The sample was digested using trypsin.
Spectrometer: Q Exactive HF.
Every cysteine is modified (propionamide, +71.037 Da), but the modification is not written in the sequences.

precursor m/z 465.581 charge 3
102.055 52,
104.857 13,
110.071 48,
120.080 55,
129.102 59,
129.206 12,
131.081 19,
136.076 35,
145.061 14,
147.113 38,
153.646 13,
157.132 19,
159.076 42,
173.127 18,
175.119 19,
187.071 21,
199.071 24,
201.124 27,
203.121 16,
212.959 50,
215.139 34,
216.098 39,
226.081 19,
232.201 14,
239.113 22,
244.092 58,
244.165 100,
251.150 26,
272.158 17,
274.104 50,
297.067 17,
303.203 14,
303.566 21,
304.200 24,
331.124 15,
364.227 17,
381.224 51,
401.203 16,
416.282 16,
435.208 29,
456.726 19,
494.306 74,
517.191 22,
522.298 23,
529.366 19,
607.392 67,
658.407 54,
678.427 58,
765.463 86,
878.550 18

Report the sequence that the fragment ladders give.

Precursor m/z = 465.581, charge = 3+, neutral mass = 1393.721 Da.

y fragments, read from the C-terminus, starting with one water and one proton (19.018):
y1 147.113: +128.095 = K
y2 244.165: +97.052 = P
y3 381.224: +137.059 = H
y4 494.306: +113.082 = L/I
y5 607.392: +113.086 = L/I
y6 678.427: +71.035 = A
y7 765.463: +87.036 = S
y8 878.550: +113.087 = L/I
From the end of the y ladder to the whole peptide (MH+): 516.18 = a gap (residues unknown)

b series read N-terminus first; origin at a proton (1.007):
b2 244.092: +243.085 = maybe D + Q, or E + N, or G + W; order not shown
b3 331.124: +87.032 = S
b(n) 517.191: +186.067 = maybe W, or A + D, or E + G; order not shown

Putting the steps together: (243.085 Da)S(186.067 Da)LSALLHPK. This is not a full sequence. Any L could be I.

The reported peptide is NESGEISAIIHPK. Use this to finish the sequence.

243.085 = NE (calculated 243.086)
186.067 = GE (calculated 186.064)
Calculated mass 1393.720 Da; observed 1393.721 Da.

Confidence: confident
Fragment matches:
147.113,y1
244.165,y2
381.224,y3
494.306,y4
607.392,y5
304.200,y5^2
678.427,y6
765.463,y7
878.550,y8
244.092,b2
331.124,b3
517.191,b5
129.102,y1-H2O
226.081,b2-H2O
216.098,a2
131.081,int. SA-CO
145.061,int. SG
159.076,int. SA
173.127,int. IS-CO
187.071,int. GE
201.124,int. IS
251.150,int. IH
272.158,int. ISA
274.104,int. ESG
401.203,int. EISA
102.055,immonium E
110.071,immonium H